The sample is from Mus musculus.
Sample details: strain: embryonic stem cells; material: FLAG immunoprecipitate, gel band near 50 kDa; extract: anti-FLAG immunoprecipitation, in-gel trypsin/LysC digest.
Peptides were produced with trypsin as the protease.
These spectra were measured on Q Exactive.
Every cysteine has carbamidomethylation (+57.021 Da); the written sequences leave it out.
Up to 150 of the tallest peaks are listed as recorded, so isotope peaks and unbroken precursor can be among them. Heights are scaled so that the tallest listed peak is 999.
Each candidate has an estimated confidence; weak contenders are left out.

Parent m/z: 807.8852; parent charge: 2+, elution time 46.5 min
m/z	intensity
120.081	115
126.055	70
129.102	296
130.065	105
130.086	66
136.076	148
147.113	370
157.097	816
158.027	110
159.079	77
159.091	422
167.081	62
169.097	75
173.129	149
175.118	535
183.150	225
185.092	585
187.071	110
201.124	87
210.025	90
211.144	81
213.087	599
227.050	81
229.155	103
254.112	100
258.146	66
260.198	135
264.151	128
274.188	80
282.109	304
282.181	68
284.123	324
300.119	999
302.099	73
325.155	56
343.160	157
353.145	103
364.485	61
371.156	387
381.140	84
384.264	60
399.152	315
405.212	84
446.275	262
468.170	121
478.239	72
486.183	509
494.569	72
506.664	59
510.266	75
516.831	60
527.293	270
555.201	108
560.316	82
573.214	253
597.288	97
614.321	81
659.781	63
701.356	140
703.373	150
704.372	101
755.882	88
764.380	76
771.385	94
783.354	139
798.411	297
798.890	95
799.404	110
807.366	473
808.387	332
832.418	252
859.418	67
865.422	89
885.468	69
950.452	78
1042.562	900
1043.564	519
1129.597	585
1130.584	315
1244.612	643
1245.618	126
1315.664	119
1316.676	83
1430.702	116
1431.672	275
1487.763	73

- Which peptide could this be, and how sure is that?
  SPDADSPLEEQWLK (99%)

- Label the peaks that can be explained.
  b3 300.119, y8 1042.562, a2 157.097, y10 1244.612, int. PD 213.087, b2 185.092, y9 1129.597, y8+i 1043.564, b5 486.183, immonium W 159.091, b4 371.156, y1 147.113, int. PDA 284.123, int. PDAD 399.152, b3-18 282.109, y1-18 129.102, y3 446.275, b6 573.214, y6 832.418, int. PL-28 183.150, a4 343.160, y5 703.373, b8 783.354, y2 260.198, y10+i 1245.618, b5-18 468.170, y11 1315.664, y12 1430.702, int. DA 187.071, b6-18 555.201, b4-18 353.145, y5+i 704.372, int. PLEEQ 597.288, p-18^2 798.890, y11+i 1316.676, int. PL 211.144, y13^2 764.380, int. DAD 302.099, y1-17 130.086, b2-18 167.081